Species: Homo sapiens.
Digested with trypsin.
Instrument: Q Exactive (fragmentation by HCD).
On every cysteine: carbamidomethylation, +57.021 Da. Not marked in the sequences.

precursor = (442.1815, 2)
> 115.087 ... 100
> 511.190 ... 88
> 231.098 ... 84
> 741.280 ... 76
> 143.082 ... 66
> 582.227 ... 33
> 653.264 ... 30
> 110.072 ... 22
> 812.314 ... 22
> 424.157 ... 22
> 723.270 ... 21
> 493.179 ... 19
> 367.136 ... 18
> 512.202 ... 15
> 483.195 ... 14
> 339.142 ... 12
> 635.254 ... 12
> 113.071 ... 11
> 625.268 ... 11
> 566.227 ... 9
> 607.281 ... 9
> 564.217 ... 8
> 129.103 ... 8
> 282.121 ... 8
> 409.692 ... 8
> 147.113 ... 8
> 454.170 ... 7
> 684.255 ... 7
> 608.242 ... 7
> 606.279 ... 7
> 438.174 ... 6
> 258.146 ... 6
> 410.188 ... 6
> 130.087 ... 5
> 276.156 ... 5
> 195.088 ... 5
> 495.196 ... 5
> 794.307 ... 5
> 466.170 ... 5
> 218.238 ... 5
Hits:
  AAGGDHGSPD [confident]
PTMs: none
Share of listed intensity explained: 63%
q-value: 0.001
Neutral mass: 882.348 Da
Termini: one end was not made by the enzyme
Peak assignments:
- 231.098: y2
- 512.202: y5
- 684.255: y7
- 741.280: y8
- 812.314: y9
- 143.082: b2
- 566.227: b7
- 653.264: b8
- 723.270: y8-H2O
- 794.307: y9-H2O
- 635.254: b8-H2O
- 115.087: a2
- 625.268: a8
- 195.088: HG internal
- 282.121: HGS internal
- 367.136: GGDH internal
- 110.072: imm H